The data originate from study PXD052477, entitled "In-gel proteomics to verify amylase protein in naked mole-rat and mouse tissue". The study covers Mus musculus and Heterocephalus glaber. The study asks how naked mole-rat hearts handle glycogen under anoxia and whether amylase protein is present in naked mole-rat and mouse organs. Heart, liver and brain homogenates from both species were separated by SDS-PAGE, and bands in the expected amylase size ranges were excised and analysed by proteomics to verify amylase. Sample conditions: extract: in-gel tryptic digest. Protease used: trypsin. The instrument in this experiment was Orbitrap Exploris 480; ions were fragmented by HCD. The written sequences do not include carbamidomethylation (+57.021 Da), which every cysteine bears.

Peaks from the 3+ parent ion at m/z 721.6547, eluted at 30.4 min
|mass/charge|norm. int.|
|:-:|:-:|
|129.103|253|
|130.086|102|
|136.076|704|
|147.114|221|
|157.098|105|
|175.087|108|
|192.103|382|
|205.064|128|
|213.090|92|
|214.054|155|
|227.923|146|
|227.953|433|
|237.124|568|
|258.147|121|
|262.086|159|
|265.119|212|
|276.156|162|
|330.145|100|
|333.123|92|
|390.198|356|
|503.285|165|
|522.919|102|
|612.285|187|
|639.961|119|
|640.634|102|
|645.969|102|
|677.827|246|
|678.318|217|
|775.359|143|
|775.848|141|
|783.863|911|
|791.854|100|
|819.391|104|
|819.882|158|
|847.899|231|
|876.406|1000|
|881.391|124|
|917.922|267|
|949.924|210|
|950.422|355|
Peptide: YTM(ox)GGAPDYDRSQW(ox)LNEK (medium)
Neutral mass: 2161.942 Da
Ions assigned: 876.406 y15++; 783.863 y12++; 136.076 immonium Y; 237.124 a2; 390.198 y3; 950.422 y16++ 13C; 917.922 y16-CH4SO++; 129.103 y1-H2O; 677.827 y10++; 847.899 y14++; 147.114 y1; 265.119 b2; 949.924 y16++; 503.285 y4; 276.156 y2; 262.086 M(ox)GG internal; 775.359 y12-NH3++; 205.064 M(ox)G internal; 258.147 y2-H2O; 819.391 y13++; 130.086 y1-NH3; 333.123 M(ox)GGA internal